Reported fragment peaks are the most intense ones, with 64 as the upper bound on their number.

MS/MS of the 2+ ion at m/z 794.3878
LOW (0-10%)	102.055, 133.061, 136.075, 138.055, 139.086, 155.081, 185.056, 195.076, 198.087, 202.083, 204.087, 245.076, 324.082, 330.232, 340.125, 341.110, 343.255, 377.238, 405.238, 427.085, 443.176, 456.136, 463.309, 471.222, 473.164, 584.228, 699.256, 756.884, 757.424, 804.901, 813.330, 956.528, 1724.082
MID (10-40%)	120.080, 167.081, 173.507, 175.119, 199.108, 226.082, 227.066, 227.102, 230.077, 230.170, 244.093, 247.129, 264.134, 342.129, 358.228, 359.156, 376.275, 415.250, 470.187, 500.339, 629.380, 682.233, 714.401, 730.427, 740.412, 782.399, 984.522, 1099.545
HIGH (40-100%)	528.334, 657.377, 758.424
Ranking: {"(+229.16)-QGIETPEDQNDL": "99%"}
Modifications: a TMT 6/10/11-plex tag on the N-terminus; Chemical formula: C63[13C]4H107N16[15N]O27; Monoisotopic mass: 1586.7627 Da; Precursor error: -1.0 ppm; Cleavages seen: 8 of 11; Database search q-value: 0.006; Protein match: Splicing factor 1 (SF1, Q15637); Organism: Homo sapiens; Observed mass: 1586.761 Da; Termini: one end was not made by the enzyme; Order taken from the database: P6-E7, Q9-N10, D11-L12
Fragment matches:
* 102.06 = immonium E
* 199.11 = internal TP
* 202.08 = internal ND-CO
* 227.07 = internal ED-H2O
* 227.10 = internal PE
* 230.08 = internal ND
* 230.17 = tag ion
* 244.09 = internal DQ
* 245.08 = internal ED
* 247.13 = y2+
* 330.23 = a1+
* 342.13 = internal PED
* 358.23 = b1+
* 415.25 = b2+
* 443.18 = internal TPED
* 470.19 = internal PEDQ
* 471.22 = y4-H2O+
* 473.16 = internal DQND
* 500.34 = a3+
* 528.33 = b3+
* 584.23 = internal PEDQN
* 629.38 = a4+
* 657.38 = b4+
* 699.26 = internal PEDQND
* 730.43 = a5+
* 740.41 = b5-H2O+
* 758.42 = b5+
* 813.33 = y7-NH3+
* 956.53 = a7+
* 984.52 = b7+
* 1099.55 = b8+

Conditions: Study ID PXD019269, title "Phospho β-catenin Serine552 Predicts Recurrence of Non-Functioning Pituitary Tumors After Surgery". Organism: Homo sapiens. Recorded for this sample: material: pituitary tumour tissue; clinical group: non-functioning pituitary tumour; extract: TiO2 phosphopeptide enrichment; tmt channels: non-invasive/non-recurrent (126), invasive (127, 129), recurrent (130); fraction: bRPLC fraction 2. Proteins were proteolysed with trypsin. Instrument used: LTQ Orbitrap. Fragmentation used: HCD.